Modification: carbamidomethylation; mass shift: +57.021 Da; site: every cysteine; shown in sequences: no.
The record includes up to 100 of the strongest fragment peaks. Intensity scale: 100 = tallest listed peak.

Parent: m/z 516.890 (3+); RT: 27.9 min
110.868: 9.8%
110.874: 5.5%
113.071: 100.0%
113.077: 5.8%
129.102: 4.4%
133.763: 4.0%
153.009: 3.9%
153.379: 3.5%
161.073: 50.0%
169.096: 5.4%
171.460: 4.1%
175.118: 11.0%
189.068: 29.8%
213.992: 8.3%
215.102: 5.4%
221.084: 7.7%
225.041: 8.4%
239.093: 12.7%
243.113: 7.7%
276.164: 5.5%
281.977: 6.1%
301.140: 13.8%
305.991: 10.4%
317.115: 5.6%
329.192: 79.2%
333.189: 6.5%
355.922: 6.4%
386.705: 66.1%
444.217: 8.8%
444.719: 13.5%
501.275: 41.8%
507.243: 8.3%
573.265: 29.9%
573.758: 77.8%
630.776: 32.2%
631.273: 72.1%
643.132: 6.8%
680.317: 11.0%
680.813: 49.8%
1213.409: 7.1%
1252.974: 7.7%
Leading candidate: GMVDDGSDDRPAGTR
Assignment confidence: fairly confident, 90%
Modified residues: none; Matched intensity: 61%; Protein match: PDZ and LIM domain protein 3 (PDLIM3, Q53GG5); Location: 258-272; Taxon: Homo sapiens
Labelled peaks: 329.192 y6 2+; 573.758 y11 2+; 631.273 y12 2+; 386.705 y7 2+; 161.073 a2; 680.813 y13 2+; 501.275 y5; 189.068 b2; 175.118 y1; 444.217 y8 2+; 507.243 y10-H2O 2+; 333.189 y3; 276.164 y2; 169.096 internal-PA; 215.102 internal-VD

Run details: Taxon: Homo sapiens. For these spectra the fragmentation method was HCD.